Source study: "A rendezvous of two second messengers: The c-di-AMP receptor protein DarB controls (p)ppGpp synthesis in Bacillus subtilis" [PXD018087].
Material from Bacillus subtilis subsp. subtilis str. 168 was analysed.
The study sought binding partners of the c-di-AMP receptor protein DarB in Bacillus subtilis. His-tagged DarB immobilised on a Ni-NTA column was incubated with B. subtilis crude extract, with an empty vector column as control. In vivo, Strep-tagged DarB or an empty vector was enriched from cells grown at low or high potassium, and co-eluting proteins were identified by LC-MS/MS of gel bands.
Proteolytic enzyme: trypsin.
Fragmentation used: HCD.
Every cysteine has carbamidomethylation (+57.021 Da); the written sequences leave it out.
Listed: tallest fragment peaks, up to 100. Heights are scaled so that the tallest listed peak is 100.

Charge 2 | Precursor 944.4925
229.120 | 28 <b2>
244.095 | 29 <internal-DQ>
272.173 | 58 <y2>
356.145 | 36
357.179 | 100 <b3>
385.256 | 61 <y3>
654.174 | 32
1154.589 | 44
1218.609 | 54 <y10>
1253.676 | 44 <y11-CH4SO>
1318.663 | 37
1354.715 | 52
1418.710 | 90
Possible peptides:
1. LDQITVEEVM[Oxidation]LTDIPR - 90%
Error: +2.4 ppm | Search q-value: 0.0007 | Order not shown by the fragments: L1-D2, I4-V6, E7-D13, P15-R16